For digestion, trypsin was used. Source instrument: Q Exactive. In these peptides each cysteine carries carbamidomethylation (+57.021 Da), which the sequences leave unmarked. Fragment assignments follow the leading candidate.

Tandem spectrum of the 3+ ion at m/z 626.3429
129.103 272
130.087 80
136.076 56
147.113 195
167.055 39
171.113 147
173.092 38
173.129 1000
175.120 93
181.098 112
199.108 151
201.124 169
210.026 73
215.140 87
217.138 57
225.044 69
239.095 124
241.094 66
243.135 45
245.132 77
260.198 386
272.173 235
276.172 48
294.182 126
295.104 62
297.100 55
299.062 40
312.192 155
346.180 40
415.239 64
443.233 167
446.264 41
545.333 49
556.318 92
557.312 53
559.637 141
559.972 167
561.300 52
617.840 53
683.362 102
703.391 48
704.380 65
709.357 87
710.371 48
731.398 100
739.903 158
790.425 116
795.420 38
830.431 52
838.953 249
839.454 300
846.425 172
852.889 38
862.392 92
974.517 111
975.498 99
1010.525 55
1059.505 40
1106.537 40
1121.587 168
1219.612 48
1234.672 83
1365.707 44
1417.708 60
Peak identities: 129.10 y1-H2O | 130.09 y1-NH3 | 147.11 y1 | 171.11 int(VA) | 173.13 a2 | 181.10 int(PT-H2O) | 199.11 int(PT) | 201.12 b2 | 215.14 int(TL) | 217.14 int(LM-CO) | 245.13 int(LM) | 260.20 y2 | 276.17 int(FK) | 294.18 int(IPT-H2O) | 312.19 int(IPT) | 346.18 int(TLM) | 443.23 int(PTLM) | 446.26 y4 | 545.33 y5 | 556.32 int(PTLMI) | 559.64 y15+++ | 559.97 y15+++ 13C | 561.30 y10++ | 617.84 y11++ | 683.36 y12++ | 703.39 int(PTLMIF) | 731.40 y7 | 739.90 y13++ | 790.43 y14++ | 830.43 y15-NH3++ | 838.95 y15++ | 839.45 y15++ 13C | 846.43 y8 | 974.52 y9 | 1121.59 y10 | 1234.67 y11 | 1365.71 y12
Candidates, best first:
1) SIPTLMIFKDGEVADIK: 0.99
Matched intensity: 75% | Stretches of unproven order: S1-I2, G11-E12, A14-D15